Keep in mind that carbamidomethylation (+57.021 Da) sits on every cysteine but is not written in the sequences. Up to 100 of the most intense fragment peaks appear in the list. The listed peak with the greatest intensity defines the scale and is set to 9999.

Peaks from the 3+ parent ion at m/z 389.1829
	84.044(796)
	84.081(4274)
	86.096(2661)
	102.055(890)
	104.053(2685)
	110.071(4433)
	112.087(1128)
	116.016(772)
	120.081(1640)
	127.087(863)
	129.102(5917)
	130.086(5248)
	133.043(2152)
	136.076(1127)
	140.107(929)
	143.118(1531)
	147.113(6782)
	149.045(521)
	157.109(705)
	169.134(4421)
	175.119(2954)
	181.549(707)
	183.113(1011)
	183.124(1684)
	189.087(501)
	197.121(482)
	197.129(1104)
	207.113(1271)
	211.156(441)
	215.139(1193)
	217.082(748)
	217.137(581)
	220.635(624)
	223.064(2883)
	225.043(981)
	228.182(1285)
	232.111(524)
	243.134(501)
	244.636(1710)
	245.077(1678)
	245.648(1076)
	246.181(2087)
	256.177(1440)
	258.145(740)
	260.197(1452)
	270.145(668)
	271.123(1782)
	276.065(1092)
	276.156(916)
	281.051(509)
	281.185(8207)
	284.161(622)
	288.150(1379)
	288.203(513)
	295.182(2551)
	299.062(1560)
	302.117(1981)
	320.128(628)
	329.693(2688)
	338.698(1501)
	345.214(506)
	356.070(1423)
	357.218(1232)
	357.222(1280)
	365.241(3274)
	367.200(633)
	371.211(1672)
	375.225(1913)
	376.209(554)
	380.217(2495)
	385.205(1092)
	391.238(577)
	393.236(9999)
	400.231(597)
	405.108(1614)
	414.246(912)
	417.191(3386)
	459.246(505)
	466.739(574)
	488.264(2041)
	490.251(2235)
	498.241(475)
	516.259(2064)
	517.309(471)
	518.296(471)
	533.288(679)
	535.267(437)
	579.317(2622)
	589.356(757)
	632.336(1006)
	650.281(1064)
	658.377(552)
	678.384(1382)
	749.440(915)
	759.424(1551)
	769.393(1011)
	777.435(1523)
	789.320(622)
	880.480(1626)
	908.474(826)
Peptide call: MREVCDEVK, probability 99%
Modifications: only the fixed ones
Molecular formula: C46H80N14O17S2
Theoretical neutral mass: 1164.5267 Da
Mass error: +0.1 ppm
Share of listed intensity explained: 29%
Bond coverage: 7 of 8
Organism: Homo sapiens
Peak annotations:
147.11  y1 +K
246.18  y2 +V
375.23  y3 +E
490.25  y4 +D
650.28  y5 +C
288.15  b2 +MR
417.19  b3 +E
516.26  b4 +V
129.10  y1-H2O
130.09  y1-NH3
271.12  b2-NH3
488.26  a4
84.04  imm(E-H2O)
84.08  imm(K-NH3)
102.06  imm(E)
104.05  imm(M)
112.09  imm(R-NH3)
133.04  imm(C(cam))
Further peaks fit a co-eluting peptide: RVHPVSTMIK/3 at m/z 389.89, with b2 256.18, y2 260.20, y3 391.24, b3 393.24, y5 579.32, b5 589.36, y6 678.38, b7 777.44, b8 908.47

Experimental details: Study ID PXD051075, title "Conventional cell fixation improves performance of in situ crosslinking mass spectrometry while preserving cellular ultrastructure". Organisms in this study: Escherichia coli and Homo sapiens. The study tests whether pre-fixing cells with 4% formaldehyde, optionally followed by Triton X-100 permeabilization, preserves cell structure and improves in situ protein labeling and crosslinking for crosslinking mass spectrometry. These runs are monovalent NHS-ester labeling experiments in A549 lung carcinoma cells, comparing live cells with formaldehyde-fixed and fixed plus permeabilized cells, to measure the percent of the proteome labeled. The sample: strain: A549; material: cells; treatment: no fixation; dose: 1 mM labeling reagent; time: 30 min labeling; medium: Ham's F-12K with 10% FBS. The protein sample was treated with trypsin for digestion. Note that the data were acquired on Orbitrap Eclipse with HCD fragmentation.